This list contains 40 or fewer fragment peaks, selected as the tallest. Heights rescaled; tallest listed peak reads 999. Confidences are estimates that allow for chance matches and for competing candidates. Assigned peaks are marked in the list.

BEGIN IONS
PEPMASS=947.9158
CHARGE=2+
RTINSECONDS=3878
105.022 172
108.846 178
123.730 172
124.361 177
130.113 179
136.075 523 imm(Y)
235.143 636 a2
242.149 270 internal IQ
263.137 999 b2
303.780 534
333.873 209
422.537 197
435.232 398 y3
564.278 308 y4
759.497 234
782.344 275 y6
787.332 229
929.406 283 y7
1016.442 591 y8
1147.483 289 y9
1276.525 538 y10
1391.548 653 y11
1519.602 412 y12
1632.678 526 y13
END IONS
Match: YVIQDEMSFMSEPYR
Certainty: confident
Modifications: none
Elemental formula: C84H123N19O27S2
Calculated mass: 1893.8277 Da
Share of listed intensity explained: 75%
Protein: Endothelin-converting enzyme 1-like (LOC116294768, A0A6P8HST7)
Location: 350-364
Precursor neutral mass: 1893.817 Da
Residues the ladder does not order: Y1-V2, M10-S11, P13-R15

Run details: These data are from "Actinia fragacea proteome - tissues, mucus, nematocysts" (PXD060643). Sampled organism(s): Actinia fragacea. Sample details: extract: SDT buffer protein extract, trypsin digest. The protein sample was treated with trypsin for digestion. Measured on Q Exactive HF (HCD).